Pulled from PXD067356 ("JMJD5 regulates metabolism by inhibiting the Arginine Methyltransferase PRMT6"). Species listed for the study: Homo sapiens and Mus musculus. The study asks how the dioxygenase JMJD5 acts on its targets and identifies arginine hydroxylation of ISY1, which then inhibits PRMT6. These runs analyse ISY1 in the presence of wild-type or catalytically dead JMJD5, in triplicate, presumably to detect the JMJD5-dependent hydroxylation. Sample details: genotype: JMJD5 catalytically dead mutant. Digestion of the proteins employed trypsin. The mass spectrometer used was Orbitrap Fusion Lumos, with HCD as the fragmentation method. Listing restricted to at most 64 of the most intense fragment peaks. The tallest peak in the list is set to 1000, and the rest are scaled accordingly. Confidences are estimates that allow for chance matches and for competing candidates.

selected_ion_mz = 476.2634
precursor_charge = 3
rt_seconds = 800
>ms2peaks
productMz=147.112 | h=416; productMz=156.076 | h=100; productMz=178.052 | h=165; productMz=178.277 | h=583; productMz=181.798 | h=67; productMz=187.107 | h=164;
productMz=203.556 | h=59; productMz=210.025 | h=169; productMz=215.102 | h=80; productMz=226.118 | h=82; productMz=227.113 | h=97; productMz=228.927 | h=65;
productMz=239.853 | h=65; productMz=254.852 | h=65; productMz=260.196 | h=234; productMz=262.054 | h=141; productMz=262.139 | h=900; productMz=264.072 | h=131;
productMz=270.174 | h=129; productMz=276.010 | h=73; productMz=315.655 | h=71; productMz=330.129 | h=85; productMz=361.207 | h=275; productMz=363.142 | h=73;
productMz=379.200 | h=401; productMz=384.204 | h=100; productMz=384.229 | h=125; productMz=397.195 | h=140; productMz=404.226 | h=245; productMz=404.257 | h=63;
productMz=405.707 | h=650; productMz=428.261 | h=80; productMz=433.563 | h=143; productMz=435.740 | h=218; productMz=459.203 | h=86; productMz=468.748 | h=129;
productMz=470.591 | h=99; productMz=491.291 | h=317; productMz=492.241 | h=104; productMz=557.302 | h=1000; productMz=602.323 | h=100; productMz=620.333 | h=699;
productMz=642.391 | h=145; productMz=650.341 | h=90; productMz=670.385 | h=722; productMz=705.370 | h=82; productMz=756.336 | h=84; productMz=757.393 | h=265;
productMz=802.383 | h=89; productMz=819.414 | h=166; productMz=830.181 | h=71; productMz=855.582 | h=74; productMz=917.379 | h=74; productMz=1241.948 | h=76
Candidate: SRIAEIHESRTK, probability 99%
PTMs: none; Calculated monoisotopic mass: 1425.7688 Da; Share of listed intensity explained: 46%; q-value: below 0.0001; Order not shown by the fragments: S1-A4, R10-T11
Interpreted peaks:
* 557.302 = b(5)
* 670.385 = b(6)
* 620.333 = y(5)
* 147.112 = y(1)
* 379.200 = y(6)^2+
* 491.291 = y(4)
* 757.393 = y(6)
* 404.226 = b(7)^2+
* 435.740 = y(7)^2+
* 642.391 = a(6)
* 468.748 = b(8)^2+
* 602.323 = y(5)-18
* 470.591 = p-17^3+
* 227.113 = b(2)-17
* 428.261 = b(4)
* 404.257 = y(3)